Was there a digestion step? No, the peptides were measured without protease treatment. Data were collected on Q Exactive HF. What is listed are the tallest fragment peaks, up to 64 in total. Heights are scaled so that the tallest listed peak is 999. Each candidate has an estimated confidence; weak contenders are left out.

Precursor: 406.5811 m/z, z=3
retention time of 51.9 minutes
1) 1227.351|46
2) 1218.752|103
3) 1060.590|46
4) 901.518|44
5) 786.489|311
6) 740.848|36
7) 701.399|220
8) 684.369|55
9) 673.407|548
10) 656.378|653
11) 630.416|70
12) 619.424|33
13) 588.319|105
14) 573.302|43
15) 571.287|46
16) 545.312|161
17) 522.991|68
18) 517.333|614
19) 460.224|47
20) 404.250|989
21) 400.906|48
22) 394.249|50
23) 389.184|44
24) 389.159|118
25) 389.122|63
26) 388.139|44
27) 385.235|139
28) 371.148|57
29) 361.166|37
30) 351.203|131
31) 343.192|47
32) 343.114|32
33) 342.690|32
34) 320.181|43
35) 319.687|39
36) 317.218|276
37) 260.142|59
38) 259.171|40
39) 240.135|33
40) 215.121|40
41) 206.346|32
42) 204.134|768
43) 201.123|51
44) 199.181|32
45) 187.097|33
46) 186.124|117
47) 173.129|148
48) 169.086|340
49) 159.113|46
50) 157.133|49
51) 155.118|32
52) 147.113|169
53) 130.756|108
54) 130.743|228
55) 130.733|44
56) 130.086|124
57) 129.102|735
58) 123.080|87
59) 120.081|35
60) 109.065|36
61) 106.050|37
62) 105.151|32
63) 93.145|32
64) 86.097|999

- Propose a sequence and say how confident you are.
  KMKEALLSIGK (confidence 0.99)

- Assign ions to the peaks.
  y1 +K at 147.11, y2 +G at 204.13, y3 +I at 317.22, y3++ at 159.11, y4 +S at 404.25, y5 +L at 517.33, y5++ at 259.17, y6 +L at 630.42, b2 +KM at 260.14, b5 +KEA at 588.32, b6 +L at 701.40, b6++ at 351.20, b8 +LS at 901.52, y1-H2O at 129.10, y1-NH3 at 130.09, y2-H2O at 186.12, b5-NH3 at 571.29, b6-NH3 at 684.37, b6-NH3++ at 342.69, a6 at 673.41, parent-NH3+++ at 400.91, int(LS-CO) at 173.13, int(LS) at 201.12, int(MKE) at 389.18, int(MKEA) at 460.22, immonium L/I at 86.10

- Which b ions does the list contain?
  b2, b5, b6 and b8.

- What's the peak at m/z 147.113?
  The peak at m/z 147.113 is assigned to y1, which represents the last residue (K), charge 1+.

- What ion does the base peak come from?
  The peak at m/z 86.097 is immonium L/I: the immonium ion of leucine or isoleucine.